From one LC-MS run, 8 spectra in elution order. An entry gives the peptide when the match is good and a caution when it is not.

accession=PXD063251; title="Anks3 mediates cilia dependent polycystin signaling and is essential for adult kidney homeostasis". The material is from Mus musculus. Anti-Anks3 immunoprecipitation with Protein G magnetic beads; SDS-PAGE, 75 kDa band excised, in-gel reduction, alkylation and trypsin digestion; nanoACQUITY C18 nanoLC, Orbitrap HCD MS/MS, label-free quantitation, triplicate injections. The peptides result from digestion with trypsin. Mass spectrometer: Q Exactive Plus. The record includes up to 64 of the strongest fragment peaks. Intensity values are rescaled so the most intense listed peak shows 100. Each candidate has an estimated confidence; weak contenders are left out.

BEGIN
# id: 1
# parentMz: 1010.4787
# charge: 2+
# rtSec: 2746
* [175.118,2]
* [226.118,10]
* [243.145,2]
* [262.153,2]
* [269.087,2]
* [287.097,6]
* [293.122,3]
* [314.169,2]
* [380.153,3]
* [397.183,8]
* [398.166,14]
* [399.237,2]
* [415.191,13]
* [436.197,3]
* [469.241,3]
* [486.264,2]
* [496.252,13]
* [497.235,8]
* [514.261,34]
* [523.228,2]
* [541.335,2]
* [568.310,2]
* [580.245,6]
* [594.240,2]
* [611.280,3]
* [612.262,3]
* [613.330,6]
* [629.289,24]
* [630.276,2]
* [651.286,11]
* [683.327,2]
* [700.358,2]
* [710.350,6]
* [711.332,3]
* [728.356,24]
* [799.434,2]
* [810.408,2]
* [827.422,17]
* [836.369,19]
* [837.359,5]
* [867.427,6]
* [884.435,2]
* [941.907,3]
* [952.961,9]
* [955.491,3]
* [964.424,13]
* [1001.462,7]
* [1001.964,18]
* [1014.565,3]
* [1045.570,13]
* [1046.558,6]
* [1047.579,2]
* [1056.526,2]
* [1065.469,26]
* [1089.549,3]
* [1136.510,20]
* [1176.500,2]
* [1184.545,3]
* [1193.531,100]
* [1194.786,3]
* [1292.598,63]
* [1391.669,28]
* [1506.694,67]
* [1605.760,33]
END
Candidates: {"DGNKVDVVGATQGQAGSC[Propionamide]SR": 0.90}
Share of listed intensity explained: 90%
Observed mass: 2018.943 Da
Order not shown by the fragments: G2-N3, G13-Q14
Fragment ions:
* 175.12 = y1
* 243.15 = NK internal
* 262.15 = y2
* 269.09 = b3-H2O
* 287.10 = b3
* 314.17 = VDV internal
* 397.18 = b4-H2O
* 398.17 = b4-NH3
* 399.24 = GNKV internal
* 415.19 = b4
* 436.20 = y3
* 469.24 = b10-H2O^2
* 486.26 = a5
* 496.25 = b5-H2O
* 497.24 = b5-NH3
* 514.26 = b5
* 523.23 = y4
* 580.25 = y5
* 611.28 = b6-H2O
* 612.26 = b6-NH3
* 629.29 = b6
* 651.29 = y6
* 700.36 = a7
* 710.35 = b7-H2O
* 711.33 = b7-NH3
* 728.36 = b7
* 799.43 = a8
* 810.41 = b8-NH3
* 827.42 = b8
* 836.37 = y8
* 867.43 = y17^2
* 884.44 = b9
* 952.96 = y19^2
* 955.49 = b10
* 964.42 = y9
* 1001.46 = prec-H2O^2
* 1001.96 = prec-NH3^2
* 1056.53 = b11
* 1065.47 = y10
* 1136.51 = y11
* 1176.50 = y12-NH3
* 1193.53 = y12
* 1292.60 = y13
* 1391.67 = y14
* 1506.69 = y15
* 1605.76 = y16

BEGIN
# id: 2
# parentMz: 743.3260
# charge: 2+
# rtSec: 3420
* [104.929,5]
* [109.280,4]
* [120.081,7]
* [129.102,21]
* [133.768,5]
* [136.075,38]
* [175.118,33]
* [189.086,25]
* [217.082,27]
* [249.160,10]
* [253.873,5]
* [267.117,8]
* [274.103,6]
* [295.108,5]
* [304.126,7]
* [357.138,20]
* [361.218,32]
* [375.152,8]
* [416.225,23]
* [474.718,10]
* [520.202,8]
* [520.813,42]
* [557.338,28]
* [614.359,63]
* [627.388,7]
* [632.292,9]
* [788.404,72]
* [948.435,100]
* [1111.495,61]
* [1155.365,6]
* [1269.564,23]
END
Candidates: {"SEGTYC[Carbamidomethyl]C[Propionamide]GPVSVR": 0.90}
Share of listed intensity explained: 77%
Observed mass: 1484.637 Da
Order not shown by the fragments: S1-E2, P9-V10, S11-V12
Fragment ions:
* 136.08 = Imm-Y
* 175.12 = y1
* 189.09 = a2
* 217.08 = b2
* 274.10 = b3
* 357.14 = b4-H2O
* 361.22 = y3
* 375.15 = b4
* 474.72 = y8^2
* 520.20 = b5-H2O
* 557.34 = y5
* 614.36 = y6
* 788.40 = y7
* 948.44 = y8
* 1111.50 = y9
* 1269.56 = y11

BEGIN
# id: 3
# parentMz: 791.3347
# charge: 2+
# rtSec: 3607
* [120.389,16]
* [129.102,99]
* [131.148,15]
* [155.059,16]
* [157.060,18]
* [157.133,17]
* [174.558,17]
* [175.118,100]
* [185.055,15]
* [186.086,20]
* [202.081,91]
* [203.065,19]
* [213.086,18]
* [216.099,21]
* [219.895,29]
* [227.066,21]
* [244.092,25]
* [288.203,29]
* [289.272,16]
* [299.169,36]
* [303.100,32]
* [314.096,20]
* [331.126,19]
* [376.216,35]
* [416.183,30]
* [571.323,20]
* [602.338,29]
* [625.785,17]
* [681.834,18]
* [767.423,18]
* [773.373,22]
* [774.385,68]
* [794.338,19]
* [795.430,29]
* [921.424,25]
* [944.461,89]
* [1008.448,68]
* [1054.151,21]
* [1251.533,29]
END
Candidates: {"SNEDQSM[Oxidation]GN[Deamidated]WQIR": 0.95}
Share of listed intensity explained: 40%
Observed mass: 1580.655 Da
Order not shown by the fragments: S1-N2, D4-Q5, G8-N9, W10-Q11
Fragment ions:
* 175.12 = y1
* 185.06 = b2-NH3
* 202.08 = b2
* 288.20 = y2
* 314.10 = b3-NH3
* 331.13 = b3
* 602.34 = y4
* 774.39 = y6
* 921.42 = y7
* 1008.45 = y8
* 1251.53 = y10

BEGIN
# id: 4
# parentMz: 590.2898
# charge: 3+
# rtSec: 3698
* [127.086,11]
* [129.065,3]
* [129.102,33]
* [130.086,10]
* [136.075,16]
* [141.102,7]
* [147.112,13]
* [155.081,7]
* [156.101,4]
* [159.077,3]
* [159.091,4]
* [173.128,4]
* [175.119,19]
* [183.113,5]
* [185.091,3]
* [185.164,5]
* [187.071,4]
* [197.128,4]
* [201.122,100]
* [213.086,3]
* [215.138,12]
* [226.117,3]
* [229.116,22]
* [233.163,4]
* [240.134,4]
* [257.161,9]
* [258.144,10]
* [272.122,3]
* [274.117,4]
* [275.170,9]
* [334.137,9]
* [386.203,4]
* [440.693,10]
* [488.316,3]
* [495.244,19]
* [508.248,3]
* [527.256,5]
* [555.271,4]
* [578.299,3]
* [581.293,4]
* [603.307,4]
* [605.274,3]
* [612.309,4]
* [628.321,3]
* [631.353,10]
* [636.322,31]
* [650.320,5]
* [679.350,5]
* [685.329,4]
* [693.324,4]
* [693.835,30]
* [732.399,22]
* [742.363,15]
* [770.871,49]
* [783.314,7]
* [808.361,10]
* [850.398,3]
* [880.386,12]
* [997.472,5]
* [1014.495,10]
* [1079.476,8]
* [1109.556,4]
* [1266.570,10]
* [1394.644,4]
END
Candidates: {"DLGPDTRPPE[Methyl]C[Carbamidomethyl]IEQK": 0.70, "DLGPDTR[Methyl]PPEC[Carbamidomethyl]IEQK": 0.10, "DLGPDTRPPEC[Carbamidomethyl]IE[Methyl]QK": 0.05, "another sequence or form": 0.15}
Observed mass: 1767.848 Da
Fragment ions for the leading candidate:
* 127.09 = GP-CO internal
* 129.10 = y1-H2O
* 130.09 = y1-NH3
* 147.11 = y1
* 155.08 = GP internal
* 185.09 = PD-CO internal
* 201.12 = a2
* 213.09 = PD internal
* 229.12 = b2
* 257.16 = y2-H2O
* 258.14 = a3
* 275.17 = y2
* 386.20 = y3-H2O
* 495.24 = y12^3
* 636.32 = y10^2
* 693.84 = y11^2
* 742.36 = y12^2
* 770.87 = y13^2
* 1014.50 = y8

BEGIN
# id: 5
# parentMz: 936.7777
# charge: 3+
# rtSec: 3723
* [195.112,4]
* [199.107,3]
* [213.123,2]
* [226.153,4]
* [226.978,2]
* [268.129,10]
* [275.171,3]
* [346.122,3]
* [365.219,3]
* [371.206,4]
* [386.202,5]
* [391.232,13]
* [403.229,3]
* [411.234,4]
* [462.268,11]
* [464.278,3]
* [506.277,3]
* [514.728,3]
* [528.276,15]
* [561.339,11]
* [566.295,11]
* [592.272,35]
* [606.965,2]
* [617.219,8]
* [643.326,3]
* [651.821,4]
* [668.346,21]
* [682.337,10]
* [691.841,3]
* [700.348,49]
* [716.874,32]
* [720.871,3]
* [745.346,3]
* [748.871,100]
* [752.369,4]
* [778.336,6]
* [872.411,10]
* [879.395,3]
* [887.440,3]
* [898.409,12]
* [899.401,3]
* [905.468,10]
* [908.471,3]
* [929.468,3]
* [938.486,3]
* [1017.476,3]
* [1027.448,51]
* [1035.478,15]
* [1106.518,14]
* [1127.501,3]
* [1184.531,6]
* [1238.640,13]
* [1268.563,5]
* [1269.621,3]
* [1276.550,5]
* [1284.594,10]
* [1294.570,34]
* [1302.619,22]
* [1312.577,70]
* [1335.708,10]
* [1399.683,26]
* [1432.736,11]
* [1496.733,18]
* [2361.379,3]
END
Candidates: {"AGGPKPC[Propionamide]SEEPSTPPPVAVGTGEPGGSM[Oxidation]K": 0.25, "AGGPKPC[Propionamide]SEEPSTPPPVAVGTGEP[Oxidation]GGSMK": 0.10, "another sequence or form": 0.65}
Observed mass: 2807.311 Da
Fragment ions for the leading candidate:
* 195.11 = PP internal
* 199.11 = TP internal
* 226.15 = PK internal
* 346.12 = SEE internal
* 365.22 = PPVA internal
* 391.23 = PPPV internal
* 411.23 = b5
* 462.27 = PPPVA internal
* 528.28 = y6-CH4SO
* 561.34 = PPPVAV internal
* 592.27 = y6
* 617.22 = PC[Propionamide]SEE internal
* 651.82 = y14^2
* 668.35 = y15-CH4SO^2
* 682.34 = b7
* 691.84 = y15-NH3^2
* 700.35 = y15^2
* 716.87 = y16-CH4SO^2
* 745.35 = b15-NH3^2
* 748.87 = y16^2
* 778.34 = y8
* 872.41 = y10-CH4SO
* 879.40 = y9
* 887.44 = b18^2
* 898.41 = b9
* 1017.48 = y11-H2O
* 1027.45 = b10
* 1035.48 = y11
* 1106.52 = y12
* 1238.64 = y14-CH4SO
* 1294.57 = b13-H2O
* 1302.62 = y14
* 1312.58 = b13
* 1399.68 = y15
* 1432.74 = y16-CH4SO
* 1496.73 = y16

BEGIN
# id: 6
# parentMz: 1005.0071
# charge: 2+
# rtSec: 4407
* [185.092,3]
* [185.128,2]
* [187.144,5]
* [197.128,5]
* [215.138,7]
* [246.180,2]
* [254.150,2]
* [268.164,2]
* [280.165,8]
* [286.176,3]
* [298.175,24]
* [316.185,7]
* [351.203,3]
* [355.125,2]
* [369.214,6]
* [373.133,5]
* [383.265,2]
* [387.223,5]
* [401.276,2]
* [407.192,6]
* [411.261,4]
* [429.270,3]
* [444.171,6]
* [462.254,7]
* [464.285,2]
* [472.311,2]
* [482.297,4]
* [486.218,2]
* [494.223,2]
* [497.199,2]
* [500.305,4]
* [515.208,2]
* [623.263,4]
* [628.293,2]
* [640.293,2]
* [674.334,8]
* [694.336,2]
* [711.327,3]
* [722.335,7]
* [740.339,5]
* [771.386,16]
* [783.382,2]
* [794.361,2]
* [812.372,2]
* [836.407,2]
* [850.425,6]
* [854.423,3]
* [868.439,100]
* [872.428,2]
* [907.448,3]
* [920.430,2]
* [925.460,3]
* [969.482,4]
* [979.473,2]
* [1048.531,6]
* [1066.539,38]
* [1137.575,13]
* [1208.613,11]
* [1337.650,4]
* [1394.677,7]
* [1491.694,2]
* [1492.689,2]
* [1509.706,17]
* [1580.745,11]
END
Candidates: {"LTTLAN[Deamidated]GEAAPTPPPDSEVK": 0.99}
Share of listed intensity explained: 83%
Observed mass: 2008.000 Da
Order not shown by the fragments: L1-T2, P15-D16, S17-E18, V19-K20
Fragment ions:
* 185.13 = LA internal
* 187.14 = a2
* 197.13 = b2-H2O
* 215.14 = b2
* 246.18 = y2
* 268.16 = TLA-H2O internal
* 286.18 = TLA internal
* 298.18 = b3-H2O
* 316.19 = b3
* 373.13 = AN[Deamidated]GE internal
* 387.22 = TTLA internal
* 401.28 = a4
* 407.19 = PPPD internal
* 411.26 = b4-H2O
* 429.27 = b4
* 462.25 = y4
* 472.31 = a5
* 482.30 = b5-H2O
* 494.22 = PPPDS internal
* 500.31 = b5
* 623.26 = PPPDSE internal
* 674.33 = y6
* 771.39 = y7
* 783.38 = b8-H2O
* 850.43 = y8-H2O
* 854.42 = b9-H2O
* 868.44 = y8
* 872.43 = b9
* 925.46 = b10-H2O
* 969.48 = y9
* 1048.53 = y10-H2O
* 1066.54 = y10
* 1137.58 = y11
* 1208.61 = y12
* 1337.65 = y13
* 1394.68 = y14
* 1491.69 = y15-H2O
* 1492.69 = y15-H2O iso1
* 1509.71 = y15
* 1580.75 = y16

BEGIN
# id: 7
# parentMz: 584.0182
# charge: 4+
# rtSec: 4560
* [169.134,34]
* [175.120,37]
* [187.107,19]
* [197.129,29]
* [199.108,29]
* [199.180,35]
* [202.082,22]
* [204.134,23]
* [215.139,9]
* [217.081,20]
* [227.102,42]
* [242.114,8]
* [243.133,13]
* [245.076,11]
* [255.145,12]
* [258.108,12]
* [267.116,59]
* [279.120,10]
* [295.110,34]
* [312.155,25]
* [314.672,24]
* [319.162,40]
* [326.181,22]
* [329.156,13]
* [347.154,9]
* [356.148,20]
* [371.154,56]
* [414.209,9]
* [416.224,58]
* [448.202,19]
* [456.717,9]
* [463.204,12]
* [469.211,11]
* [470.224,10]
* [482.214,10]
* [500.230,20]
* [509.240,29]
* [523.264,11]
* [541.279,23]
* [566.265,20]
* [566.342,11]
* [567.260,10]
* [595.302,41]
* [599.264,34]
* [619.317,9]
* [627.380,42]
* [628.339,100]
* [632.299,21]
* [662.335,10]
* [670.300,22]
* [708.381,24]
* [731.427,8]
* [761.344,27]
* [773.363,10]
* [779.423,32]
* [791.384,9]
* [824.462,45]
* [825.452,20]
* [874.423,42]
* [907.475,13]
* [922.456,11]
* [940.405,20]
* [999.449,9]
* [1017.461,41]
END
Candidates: {"SVPVDSAEAQSGGMPEETLEN[Deamidated]GK": 0.90}
Share of listed intensity explained: 15%
Observed mass: 2332.044 Da
Order not shown by the fragments: S1-V2, P3-M14, P15-E16, T18-L19, G22-K23
Fragment ions:
* 187.11 = b2
* 204.13 = y2
* 319.16 = y3
* 448.20 = y4
* 500.23 = y9-H2O^2
* 509.24 = y9^2
* 662.34 = y6
* 773.36 = y7-H2O
* 791.38 = y7
* 999.45 = y9-H2O
* 1017.46 = y9

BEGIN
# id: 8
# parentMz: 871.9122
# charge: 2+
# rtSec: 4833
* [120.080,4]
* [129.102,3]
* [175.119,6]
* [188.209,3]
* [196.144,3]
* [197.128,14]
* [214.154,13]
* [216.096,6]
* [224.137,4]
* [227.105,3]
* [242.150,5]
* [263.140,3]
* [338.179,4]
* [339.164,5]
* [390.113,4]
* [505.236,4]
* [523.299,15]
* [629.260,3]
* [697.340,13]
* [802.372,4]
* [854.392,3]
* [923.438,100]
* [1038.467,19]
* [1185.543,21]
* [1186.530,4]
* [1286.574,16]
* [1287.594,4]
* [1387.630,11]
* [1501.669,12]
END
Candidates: {"QLNTTFDPEC[Propionamide]PGPPR": 0.90}
Share of listed intensity explained: 84%
Observed mass: 1741.810 Da
Order not shown by the fragments: Q1-L2, P8-E9, P11-P14
Fragment ions:
* 120.08 = Imm-F
* 175.12 = y1
* 214.15 = a2
* 216.10 = NT internal
* 224.14 = b2-H2O
* 227.11 = PE internal
* 242.15 = b2
* 338.18 = b3-H2O
* 339.16 = b3-NH3
* 523.30 = y5
* 697.34 = y6
* 802.37 = b7-H2O
* 923.44 = y8
* 1038.47 = y9
* 1185.54 = y10
* 1286.57 = y11
* 1387.63 = y12
* 1501.67 = y13